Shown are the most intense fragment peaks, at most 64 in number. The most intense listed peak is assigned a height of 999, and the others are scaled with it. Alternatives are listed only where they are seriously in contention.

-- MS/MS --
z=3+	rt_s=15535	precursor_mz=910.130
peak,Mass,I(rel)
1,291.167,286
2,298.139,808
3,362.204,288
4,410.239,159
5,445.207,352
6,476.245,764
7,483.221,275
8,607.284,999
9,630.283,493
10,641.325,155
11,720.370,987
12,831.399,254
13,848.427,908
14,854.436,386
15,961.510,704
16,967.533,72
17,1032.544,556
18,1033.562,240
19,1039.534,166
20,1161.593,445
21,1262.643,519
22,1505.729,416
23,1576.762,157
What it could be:
- GQPAEFPVGGVIAGWTEALQLMNAGSK, 99%
Modified residues: none
Intensity explained: 93%
Bond coverage: 15 of 26
Protein match: Peptidyl-prolyl cis-trans isomerase (fklB-I, Q88Q14)
Species: Pseudomonas putida
Stretches of unproven order: G1-E5, P7-V11, G14-W15, G25-K27
Peaks accounted for:
- 607.284: y(6)
- 720.370: y(7)
- 848.427: y(8)
- 298.139: int. PAE
- 476.245: y(5)
- 961.510: y(9)
- 1032.544: y(10)
- 1262.643: y(12)
- 630.283: b(6)
- 1161.593: y(11)
- 1505.729: y(14)
- 445.207: int. PAEF
- 362.204: y(4)
- 291.167: y(3)
- 483.221: b(5)
- 831.399: y(8)-NH3
- 1039.534: b(11)
- 410.239: int. PVGGV
- 1576.762: y(15)
- 641.325: int. PAEFPV

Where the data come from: Species: Pseudomonas putida KT2440. Sample conditions: strain: PaW85 (KT2440 isogenic); material: whole cells; genotype: truA deletion; medium: M9 glucose + casamino acids; time: mid-log phase. The digesting enzyme was trypsin. The data come from LTQ Orbitrap XL.